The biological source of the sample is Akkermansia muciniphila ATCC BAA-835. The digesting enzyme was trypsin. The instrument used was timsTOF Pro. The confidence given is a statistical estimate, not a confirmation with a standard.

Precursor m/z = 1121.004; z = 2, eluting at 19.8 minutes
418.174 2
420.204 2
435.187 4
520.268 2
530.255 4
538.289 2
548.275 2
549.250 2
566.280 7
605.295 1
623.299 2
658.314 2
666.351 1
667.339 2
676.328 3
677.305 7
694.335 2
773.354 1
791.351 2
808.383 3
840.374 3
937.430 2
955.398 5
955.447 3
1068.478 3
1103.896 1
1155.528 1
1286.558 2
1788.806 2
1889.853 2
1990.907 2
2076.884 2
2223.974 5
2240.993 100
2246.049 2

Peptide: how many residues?
Residue count: 20.

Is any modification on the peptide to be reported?
No.

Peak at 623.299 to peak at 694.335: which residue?
Delta = 71.036; match: alanine (A) (residue mass 71.037).

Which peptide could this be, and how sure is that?
YSTTLGANFSMIDYQEDSAK
Confidence: 0.99

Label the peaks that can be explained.
y4 420.204
y5 549.250
y6 677.305
y7 840.374
y8 955.398
y9 1068.478
y11 1286.558
y16 1788.806
y17 1889.853
y18 1990.907
b5 566.280
b6 623.299
b7 694.335
b8 808.383
b9 955.447
b4-H2O 435.187
b5-H2O 548.275
b6-H2O 605.295
b7-H2O 676.328
b8-NH3 791.351
b9-H2O 937.430
b11-H2O 1155.528
b19-H2O 2076.884
a5 538.289
precursor 2240.993

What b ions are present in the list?
b5, b6, b7, b8 and b9.